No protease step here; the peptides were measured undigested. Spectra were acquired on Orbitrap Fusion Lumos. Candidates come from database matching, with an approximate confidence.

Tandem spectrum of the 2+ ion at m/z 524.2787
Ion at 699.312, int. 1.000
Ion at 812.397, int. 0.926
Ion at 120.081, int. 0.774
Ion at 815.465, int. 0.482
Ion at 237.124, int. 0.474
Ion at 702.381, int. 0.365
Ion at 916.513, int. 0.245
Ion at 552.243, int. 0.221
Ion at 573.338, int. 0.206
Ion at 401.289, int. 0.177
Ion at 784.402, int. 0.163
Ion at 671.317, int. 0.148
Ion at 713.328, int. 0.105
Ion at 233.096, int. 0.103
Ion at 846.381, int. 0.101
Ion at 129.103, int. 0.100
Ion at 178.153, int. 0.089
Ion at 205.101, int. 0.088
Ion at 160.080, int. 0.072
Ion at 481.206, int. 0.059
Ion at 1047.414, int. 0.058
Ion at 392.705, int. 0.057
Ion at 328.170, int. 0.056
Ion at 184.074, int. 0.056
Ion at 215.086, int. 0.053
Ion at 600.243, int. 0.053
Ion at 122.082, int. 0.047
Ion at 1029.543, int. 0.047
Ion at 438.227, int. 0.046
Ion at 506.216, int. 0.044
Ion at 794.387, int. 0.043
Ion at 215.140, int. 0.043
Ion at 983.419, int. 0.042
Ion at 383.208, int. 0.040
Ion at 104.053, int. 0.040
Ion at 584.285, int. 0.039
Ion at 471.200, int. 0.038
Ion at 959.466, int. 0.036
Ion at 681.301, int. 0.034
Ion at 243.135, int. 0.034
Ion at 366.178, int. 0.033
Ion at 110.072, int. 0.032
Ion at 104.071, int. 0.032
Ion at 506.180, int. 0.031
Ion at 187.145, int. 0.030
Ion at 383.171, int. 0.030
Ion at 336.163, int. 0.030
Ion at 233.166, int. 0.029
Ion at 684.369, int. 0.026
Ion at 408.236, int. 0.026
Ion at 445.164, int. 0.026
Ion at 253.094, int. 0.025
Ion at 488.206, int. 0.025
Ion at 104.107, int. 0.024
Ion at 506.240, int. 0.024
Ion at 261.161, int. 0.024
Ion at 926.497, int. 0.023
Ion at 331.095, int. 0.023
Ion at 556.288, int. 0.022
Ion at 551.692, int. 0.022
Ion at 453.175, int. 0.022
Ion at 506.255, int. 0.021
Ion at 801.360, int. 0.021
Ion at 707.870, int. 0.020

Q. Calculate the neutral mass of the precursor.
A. 1046.543 Da, i.e. (m/z − 1.00728) × 2.

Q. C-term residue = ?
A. That is leucine or isoleucine (L/I).

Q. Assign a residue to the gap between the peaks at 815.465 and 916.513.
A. Observed 101.048, residue mass 101.048, matched to threonine (T).

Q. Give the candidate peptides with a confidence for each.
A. MTLEGDIRL
Probability correct: 99%

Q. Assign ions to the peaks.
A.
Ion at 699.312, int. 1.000 [?]
Ion at 812.397, int. 0.926 [?]
Ion at 120.081, int. 0.774 [?]
Ion at 815.465, int. 0.482 [y7]
Ion at 237.124, int. 0.474 [?]
Ion at 702.381, int. 0.365 [y6]
Ion at 916.513, int. 0.245 [y8]
Ion at 552.243, int. 0.221 [?]
Ion at 573.338, int. 0.206 [y5]
Ion at 401.289, int. 0.177 [y3]
Ion at 784.402, int. 0.163 [?]
Ion at 671.317, int. 0.148 [?]
Ion at 713.328, int. 0.105 [?]
Ion at 233.096, int. 0.103 [b2]
Ion at 846.381, int. 0.101 [?]
Ion at 129.103, int. 0.100 [?]
Ion at 178.153, int. 0.089 [?]
Ion at 205.101, int. 0.088 [a2]
Ion at 160.080, int. 0.072 [?]
Ion at 481.206, int. 0.059 [?]
Ion at 1047.414, int. 0.058 [?]
Ion at 392.705, int. 0.057 [?]
Ion at 328.170, int. 0.056 [b3-H2O]
Ion at 184.074, int. 0.056 [?]
Ion at 215.086, int. 0.053 [b2-H2O]
Ion at 600.243, int. 0.053 [?]
Ion at 122.082, int. 0.047 [?]
Ion at 1029.543, int. 0.047 [?]
Ion at 438.227, int. 0.046 [?]
Ion at 506.216, int. 0.044 [?]
Ion at 794.387, int. 0.043 [?]
Ion at 215.140, int. 0.043 [?]
Ion at 983.419, int. 0.042 [?]
Ion at 383.208, int. 0.040 [?]
Ion at 104.053, int. 0.040 [imm. M]
Ion at 584.285, int. 0.039 [?]
Ion at 471.200, int. 0.038 [?]
Ion at 959.466, int. 0.036 [?]
Ion at 681.301, int. 0.034 [?]
Ion at 243.135, int. 0.034 [?]
Ion at 366.178, int. 0.033 [?]
Ion at 110.072, int. 0.032 [?]
Ion at 104.071, int. 0.032 [?]
Ion at 506.180, int. 0.031 [?]
Ion at 187.145, int. 0.030 [?]
Ion at 383.171, int. 0.030 [?]
Ion at 336.163, int. 0.030 [?]
Ion at 233.166, int. 0.029 [?]
Ion at 684.369, int. 0.026 [y6-H2O]
Ion at 408.236, int. 0.026 [y7++]
Ion at 445.164, int. 0.026 [?]
Ion at 253.094, int. 0.025 [?]
Ion at 488.206, int. 0.025 [?]
Ion at 104.107, int. 0.024 [?]
Ion at 506.240, int. 0.024 [?]
Ion at 261.161, int. 0.024 [?]
Ion at 926.497, int. 0.023 [?]
Ion at 331.095, int. 0.023 [?]
Ion at 556.288, int. 0.022 [?]
Ion at 551.692, int. 0.022 [?]
Ion at 453.175, int. 0.022 [?]
Ion at 506.255, int. 0.021 [?]
Ion at 801.360, int. 0.021 [?]
Ion at 707.870, int. 0.020 [?]